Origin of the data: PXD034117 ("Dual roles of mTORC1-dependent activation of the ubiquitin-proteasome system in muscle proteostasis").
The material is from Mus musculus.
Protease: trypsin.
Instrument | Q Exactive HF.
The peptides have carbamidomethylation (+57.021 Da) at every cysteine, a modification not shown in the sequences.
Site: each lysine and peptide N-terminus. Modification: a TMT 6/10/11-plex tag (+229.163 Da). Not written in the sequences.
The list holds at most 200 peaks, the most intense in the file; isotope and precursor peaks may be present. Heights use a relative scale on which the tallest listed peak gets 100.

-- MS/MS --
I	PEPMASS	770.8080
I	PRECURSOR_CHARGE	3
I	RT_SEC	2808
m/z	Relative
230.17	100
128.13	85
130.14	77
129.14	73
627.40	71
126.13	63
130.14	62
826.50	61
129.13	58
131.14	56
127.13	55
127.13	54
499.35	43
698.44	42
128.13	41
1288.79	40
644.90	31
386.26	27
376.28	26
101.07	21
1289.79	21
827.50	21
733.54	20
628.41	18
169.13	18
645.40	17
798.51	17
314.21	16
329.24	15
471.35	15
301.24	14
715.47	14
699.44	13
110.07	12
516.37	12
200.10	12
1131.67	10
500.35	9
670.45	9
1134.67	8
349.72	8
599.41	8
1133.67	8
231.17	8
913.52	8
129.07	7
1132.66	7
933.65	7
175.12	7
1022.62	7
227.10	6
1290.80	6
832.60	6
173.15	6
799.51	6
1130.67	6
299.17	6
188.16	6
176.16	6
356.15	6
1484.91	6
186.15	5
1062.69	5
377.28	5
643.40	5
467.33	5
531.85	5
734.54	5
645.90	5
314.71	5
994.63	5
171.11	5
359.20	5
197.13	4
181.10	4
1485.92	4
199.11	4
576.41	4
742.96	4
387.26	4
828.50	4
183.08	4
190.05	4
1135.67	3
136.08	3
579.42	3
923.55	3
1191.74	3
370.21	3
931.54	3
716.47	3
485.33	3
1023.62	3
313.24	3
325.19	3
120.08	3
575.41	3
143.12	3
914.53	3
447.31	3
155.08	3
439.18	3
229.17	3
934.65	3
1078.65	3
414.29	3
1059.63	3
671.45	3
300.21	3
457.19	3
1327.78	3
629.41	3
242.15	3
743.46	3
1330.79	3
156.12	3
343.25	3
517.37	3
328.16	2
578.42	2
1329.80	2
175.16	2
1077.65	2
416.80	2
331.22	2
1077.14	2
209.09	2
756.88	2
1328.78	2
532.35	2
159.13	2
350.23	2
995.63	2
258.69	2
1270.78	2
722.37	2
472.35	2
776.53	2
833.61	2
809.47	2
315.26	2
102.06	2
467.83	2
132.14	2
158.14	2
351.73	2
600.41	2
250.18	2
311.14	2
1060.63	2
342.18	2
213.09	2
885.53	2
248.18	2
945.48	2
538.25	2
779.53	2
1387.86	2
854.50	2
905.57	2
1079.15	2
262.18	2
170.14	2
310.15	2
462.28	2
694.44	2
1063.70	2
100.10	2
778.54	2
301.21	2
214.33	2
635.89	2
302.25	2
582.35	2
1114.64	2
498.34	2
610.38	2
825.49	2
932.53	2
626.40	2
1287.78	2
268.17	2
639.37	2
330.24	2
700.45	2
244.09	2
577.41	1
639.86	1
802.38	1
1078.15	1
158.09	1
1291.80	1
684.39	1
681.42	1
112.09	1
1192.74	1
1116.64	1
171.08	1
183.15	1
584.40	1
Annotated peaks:
| m/z | ion |
|---|---|
| 376.28 | y1 |
| 733.54 | y2 |
| 832.60 | y3 |
| 416.80 | y3^2+ |
| 933.65 | y4 |
| 467.33 | y4^2+ |
| 1062.69 | y5 |
| 531.85 | y5^2+ |
| 1191.74 | y6 |
| 1288.79 | y7 |
| 644.90 | y7^2+ |
| 1387.86 | y8 |
| 694.44 | y8^2+ |
| 1484.91 | y9 |
| 742.96 | y9^2+ |
| 329.24 | b1 |
| 386.26 | b2 |
| 499.35 | b3 |
| 627.40 | b4 |
| 698.44 | b5 |
| 826.50 | b6 |
| 923.55 | b7 |
| 1022.62 | b8 |
| 1270.78 | y7-H2O |
| 635.89 | y7-H2O^2+ |
| 610.38 | b4-NH3 |
| 681.42 | b5-NH3 |
| 809.47 | b6-NH3 |
| 301.24 | a1 |
| 471.35 | a3 |
| 599.41 | a4 |
| 670.45 | a5 |
| 798.51 | a6 |
| 994.63 | a8 |
| 143.12 | internal-GL-CO |
| 169.13 | internal-PV-CO |
| 171.11 | internal-GL |
| 197.13 | internal-PV |
| 199.11 | internal-PE-CO |
| 200.10 | internal-QA |
| 209.09 | internal-PE-H2O |
| 227.10 | internal-PE |
| 242.15 | internal-LQ |
| 299.17 | internal-GLQ |
| 325.19 | internal-QPV |
| 328.16 | internal-QAQ |
| 356.15 | internal-PEE |
| 370.21 | internal-GLQA |
| 457.19 | internal-PEET |
| 913.52 | internal-PEETVK |
| 101.07 | imm Q |
| 102.06 | imm E |
| 230.17 | whole tag |
| 126.13 | reporter |
| 127.13 | reporter |
| 127.13 | reporter |
| 128.13 | reporter |
| 128.13 | reporter |
| 129.13 | reporter |
| 129.14 | reporter |
| 130.14 | reporter |
| 130.14 | reporter |
| 131.14 | reporter |
| 132.14 | reporter iso1 |
| 170.14 | internal-PV-CO iso1 |
| 231.17 | whole tag iso1 |
| 302.25 | a1 iso1 |
| 330.24 | b1 iso1 |
| 377.28 | y1 iso1 |
| 387.26 | b2 iso1 |
| 467.83 | y4^2+ iso1 |
| 472.35 | a3 iso1 |
| 500.35 | b3 iso1 |
| 532.35 | y5^2+ iso1 |
| 600.41 | a4 iso1 |
| 628.41 | b4 iso1 |
| 629.41 | b4 iso2 |
| 645.40 | y7^2+ iso1 |
| 645.90 | y7^2+ iso2 |
| 671.45 | a5 iso1 |
| 699.44 | b5 iso1 |
| 700.45 | b5 iso2 |
| 734.54 | y2 iso1 |
| 743.46 | y9^2+ iso1 |
| 799.51 | a6 iso1 |
| 827.50 | b6 iso1 |
| 828.50 | b6 iso2 |
| 833.61 | y3 iso1 |
| 914.53 | internal-PEETVK iso1 |
| 934.65 | y4 iso1 |
| 995.63 | a8 iso1 |
| 1023.62 | b8 iso1 |
| 1063.70 | y5 iso1 |
| 1192.74 | y6 iso1 |
| 1289.79 | y7 iso1 |
| 1290.80 | y7 iso2 |
| 1291.80 | y7 iso3 |
| 1485.92 | y9 iso1 |
Likeliest peptide: VGLQAQPVPEETVKK
Probability: 99%
Mods: only the fixed ones | Molecular formula: C96[13C]12H183N22[15N]3O29 | Theoretical neutral mass: 2309.3927 Da | Share of listed intensity explained: 82% | Observed mass: 2309.402 Da